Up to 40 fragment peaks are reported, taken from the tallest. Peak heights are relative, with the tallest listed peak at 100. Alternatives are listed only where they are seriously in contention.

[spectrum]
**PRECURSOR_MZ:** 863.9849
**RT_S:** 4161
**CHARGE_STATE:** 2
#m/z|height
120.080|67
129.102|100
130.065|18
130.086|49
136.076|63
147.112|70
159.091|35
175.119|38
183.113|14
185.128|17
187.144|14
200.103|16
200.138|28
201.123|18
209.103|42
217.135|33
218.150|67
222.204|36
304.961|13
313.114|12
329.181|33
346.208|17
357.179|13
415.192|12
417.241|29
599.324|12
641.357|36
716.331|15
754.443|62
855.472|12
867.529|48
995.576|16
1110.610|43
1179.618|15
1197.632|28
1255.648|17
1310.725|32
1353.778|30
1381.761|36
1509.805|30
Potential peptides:
#1 REELLLLQDSLAQAK (confidence 99%)
PTMs: none; Monoisotopic mass: 1725.9625 Da; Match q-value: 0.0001; From protein: Centriolin (Cntrl, A2AL36); Location: 1610-1624; Species: Mus musculus
Peak labels: 147.112 (y1 +K), 218.150 (y2 +A), 346.208 (y3 +Q), 417.241 (y4 +A), 415.192 (b3 +REE), 641.357 (b5 +LL), 754.443 (b6 +L), 867.529 (b7 +L), 995.576 (b8 +Q), 1110.610 (b9 +D), 1197.632 (b10 +S), 599.324 (b10 2+), 1310.725 (b11 +L), 1381.761 (b12 +A), 1509.805 (b13 +Q), 129.102 (y1-H2O), 130.086 (y1-NH3), 200.138 (y2-H2O), 201.123 (y2-NH3), 329.181 (y3-NH3), 1179.618 (b10-H2O), 855.472 (prec-NH3 2+), 185.128 (internal-LA), 200.103 (internal-AQ)

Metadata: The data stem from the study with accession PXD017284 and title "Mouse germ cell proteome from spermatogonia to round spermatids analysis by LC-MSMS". The sample material stems from Mus musculus. Recorded for this sample: material: male germ cells; fraction: fraction 3. Protein cleavage by trypsin. The peptide ions were fragmented by HCD; the mass spectrometer was Q Exactive HF.